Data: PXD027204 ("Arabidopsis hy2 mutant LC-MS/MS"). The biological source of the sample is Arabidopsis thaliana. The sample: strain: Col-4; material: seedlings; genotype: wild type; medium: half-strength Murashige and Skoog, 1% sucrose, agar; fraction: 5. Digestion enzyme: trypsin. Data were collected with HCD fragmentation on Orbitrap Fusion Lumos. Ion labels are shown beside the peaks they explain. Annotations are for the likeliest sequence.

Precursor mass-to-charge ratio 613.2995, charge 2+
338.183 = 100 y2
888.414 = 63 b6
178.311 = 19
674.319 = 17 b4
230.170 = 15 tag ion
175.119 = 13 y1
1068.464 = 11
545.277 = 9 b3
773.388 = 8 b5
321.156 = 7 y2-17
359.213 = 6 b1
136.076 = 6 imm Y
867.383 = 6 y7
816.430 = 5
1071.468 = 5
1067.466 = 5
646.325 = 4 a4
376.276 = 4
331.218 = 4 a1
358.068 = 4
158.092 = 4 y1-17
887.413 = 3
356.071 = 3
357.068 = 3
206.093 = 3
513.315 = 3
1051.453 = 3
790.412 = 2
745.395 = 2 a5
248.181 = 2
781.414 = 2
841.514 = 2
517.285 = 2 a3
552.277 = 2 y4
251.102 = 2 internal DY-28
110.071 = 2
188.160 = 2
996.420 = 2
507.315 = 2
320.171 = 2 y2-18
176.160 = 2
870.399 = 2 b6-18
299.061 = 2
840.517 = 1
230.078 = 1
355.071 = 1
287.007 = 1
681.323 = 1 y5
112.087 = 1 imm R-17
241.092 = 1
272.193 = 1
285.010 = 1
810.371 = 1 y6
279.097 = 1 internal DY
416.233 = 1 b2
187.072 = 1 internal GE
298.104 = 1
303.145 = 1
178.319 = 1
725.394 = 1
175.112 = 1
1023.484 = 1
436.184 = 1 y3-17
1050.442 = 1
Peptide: [TMT6plex]-EGEEVDYR - almost certain
Modified residues: a TMT 6/10/11-plex tag on the N-terminus | Elemental formula: C49[13C]4H81N12[15N]O20 | Precursor mass error: +1.6 ppm | Backbone bonds with an ion: 7 of 7